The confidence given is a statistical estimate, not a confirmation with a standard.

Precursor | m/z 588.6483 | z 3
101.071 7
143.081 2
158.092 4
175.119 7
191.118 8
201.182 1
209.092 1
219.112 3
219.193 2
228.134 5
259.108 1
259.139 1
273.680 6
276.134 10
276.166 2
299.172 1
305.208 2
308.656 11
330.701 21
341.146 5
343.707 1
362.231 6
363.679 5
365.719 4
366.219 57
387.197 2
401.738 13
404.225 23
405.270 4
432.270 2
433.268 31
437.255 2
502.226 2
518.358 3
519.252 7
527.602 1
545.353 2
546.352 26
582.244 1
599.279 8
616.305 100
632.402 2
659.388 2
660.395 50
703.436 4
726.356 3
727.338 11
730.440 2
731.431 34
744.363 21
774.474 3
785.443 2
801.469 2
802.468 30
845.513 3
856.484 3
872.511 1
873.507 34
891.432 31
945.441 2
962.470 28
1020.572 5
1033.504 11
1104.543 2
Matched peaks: 175.119 -> y1 +R, 276.166 -> y2 +T, 404.225 -> y3 +Q, 519.252 -> y4 +D, 616.305 -> y5 +P, 308.656 -> y5^2+, 744.363 -> y6 +Q, 891.432 -> y7 +F, 962.470 -> y8 +A, 1033.504 -> y9 +A, 1104.543 -> y10 +A, 362.231 -> b1 +[iTRAQ8plex]-G, 433.268 -> b2 +A, 546.352 -> b3 +L, 660.395 -> b4 +N, 731.431 -> b5 +A, 802.468 -> b6 +A, 873.507 -> b7 +A, 1020.572 -> b8 +F, 158.092 -> y1-17, 259.139 -> y2-17, 387.197 -> y3-17, 502.226 -> y4-17, 599.279 -> y5-17, 726.356 -> y6-18, 727.338 -> y6-17, 363.679 -> y6-18^2+, 945.441 -> y8-17, 785.443 -> b6-17, 856.484 -> b7-17, 405.270 -> a2, 518.358 -> a3, 632.402 -> a4, 703.436 -> a5, 774.474 -> a6, 845.513 -> a7, 143.081 -> int(AA), 191.118 -> int(AF-28), 219.112 -> int(AF), 228.134 -> int(LN), 276.134 -> int(FQ), 299.172 -> int(ALN), 341.146 -> int(QPD), 101.071 -> imm(Q)
Peptide matches:
1) [iTRAQ8plex]-GALNAAAFQPDQTR: secure
Modifications: an iTRAQ 8-plex tag on the N-terminus | Bonds covered: 13 of 13 | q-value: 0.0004 | Organism: Phaeodactylum tricornutum | Precursor neutral mass: 1762.923 Da

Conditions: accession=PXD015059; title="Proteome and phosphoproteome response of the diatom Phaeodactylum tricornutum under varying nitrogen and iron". The sample under study is from Phaeodactylum tricornutum. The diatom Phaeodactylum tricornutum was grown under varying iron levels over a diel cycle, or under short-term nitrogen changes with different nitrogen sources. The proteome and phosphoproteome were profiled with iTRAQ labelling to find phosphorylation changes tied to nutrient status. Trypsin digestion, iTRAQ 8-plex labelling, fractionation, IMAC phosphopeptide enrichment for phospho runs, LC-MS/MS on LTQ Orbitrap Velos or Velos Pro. Experimental condition: material: cells. Enzyme: trypsin. Spectrometer: LTQ Orbitrap Velos.